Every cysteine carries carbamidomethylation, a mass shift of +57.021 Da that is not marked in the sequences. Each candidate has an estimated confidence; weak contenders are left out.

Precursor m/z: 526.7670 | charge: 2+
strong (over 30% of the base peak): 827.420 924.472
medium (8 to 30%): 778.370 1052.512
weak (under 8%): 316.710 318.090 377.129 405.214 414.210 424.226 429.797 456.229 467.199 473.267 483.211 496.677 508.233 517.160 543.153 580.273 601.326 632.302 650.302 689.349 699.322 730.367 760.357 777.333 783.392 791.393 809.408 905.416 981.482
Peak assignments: y8-18^2+ at 405.214 | y8^2+ at 414.210 | y4 at 473.267 | b7 at 580.273 | y6 at 601.326 | y7 at 730.367 | b9-18 at 760.357 | b9 at 778.370 | y8-18 at 809.408 | y8 at 827.420 | y9 at 924.472 | y10 at 981.482
Best candidate: AGPPEGAPTQK (confidence 0.99)
PTMs: none
Formula: C45H73N13O16
Explained intensity: 80%
Bonds covered: 7 of 10
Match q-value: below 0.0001
Neutral mass: 1051.519 Da

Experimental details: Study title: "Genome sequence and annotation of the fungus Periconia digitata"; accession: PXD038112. Sample: Periconia digitata. Mycelium ground in liquid nitrogen, sequential Tris/NaCl/urea/guanidine extraction, reduction, alkylation, trypsin digestion, C18 cleanup; nanoUHPLC timsTOF Pro PASEF DDA, Aurora C18 column, 57 min gradient. Protease for the digest: trypsin. The instrument in this experiment was timsTOF Pro.